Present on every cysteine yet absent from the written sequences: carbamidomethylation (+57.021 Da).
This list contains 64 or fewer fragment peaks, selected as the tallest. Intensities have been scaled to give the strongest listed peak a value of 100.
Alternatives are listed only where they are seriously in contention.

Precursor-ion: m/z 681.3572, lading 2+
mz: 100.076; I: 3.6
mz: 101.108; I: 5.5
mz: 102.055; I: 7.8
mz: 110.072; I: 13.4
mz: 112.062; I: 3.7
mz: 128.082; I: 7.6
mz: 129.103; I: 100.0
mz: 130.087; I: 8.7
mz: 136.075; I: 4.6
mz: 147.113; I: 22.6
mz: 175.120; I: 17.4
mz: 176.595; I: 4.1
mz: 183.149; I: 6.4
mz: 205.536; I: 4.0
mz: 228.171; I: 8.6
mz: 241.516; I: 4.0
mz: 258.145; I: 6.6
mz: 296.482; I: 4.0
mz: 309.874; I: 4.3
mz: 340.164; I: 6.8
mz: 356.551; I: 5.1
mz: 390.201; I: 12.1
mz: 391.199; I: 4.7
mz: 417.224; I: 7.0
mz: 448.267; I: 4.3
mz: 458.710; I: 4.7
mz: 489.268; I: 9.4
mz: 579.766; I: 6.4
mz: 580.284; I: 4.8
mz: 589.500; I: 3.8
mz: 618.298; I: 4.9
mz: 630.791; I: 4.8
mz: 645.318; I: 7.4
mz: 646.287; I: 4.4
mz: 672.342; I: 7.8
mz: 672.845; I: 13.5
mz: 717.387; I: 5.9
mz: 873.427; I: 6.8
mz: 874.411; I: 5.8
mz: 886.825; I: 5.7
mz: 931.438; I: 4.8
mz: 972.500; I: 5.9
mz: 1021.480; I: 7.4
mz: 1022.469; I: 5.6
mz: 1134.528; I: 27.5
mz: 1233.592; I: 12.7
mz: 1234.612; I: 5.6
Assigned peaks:
a1: 101.108
immonium E: 102.055
y1-H2O: 129.103
y1-NH3: 130.087
y1: 147.113
b2: 228.171
y2-H2O: 258.145
y3: 390.201
y4: 489.268
y5: 618.298
b7: 645.318
prec-H2O(2+): 672.342
prec-NH3(2+): 672.845
y6: 717.387
b9: 873.427
b10: 972.500
y11: 1134.528
y12: 1233.592
Likeliest peptide: KVGGTSDVEVNEK
Probability correct: 0.99
Modifications: none; Chemical formula: C56H96N16O23; Calculated monoisotopic mass: 1360.6834 Da; Error: +12.1 ppm; Matched intensity: 62%; Cleavages seen: 7 of 12; Source protein: 60 kDa heat shock protein, mitochondrial (Hspd1, P63038); Residues: 405-417; Taxon: Mus musculus; Precursor neutral mass: 1360.700 Da; Peptide ends: one end was not made by the enzyme; Residues the ladder does not order: G3-D7, N11-E12

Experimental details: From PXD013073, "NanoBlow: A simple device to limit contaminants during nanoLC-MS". Species: Mus musculus. Sample details: material: brain tryptic digest; dose: 100 ng peptide injected. Cleavage enzyme: trypsin. Acquired on Q Exactive with HCD.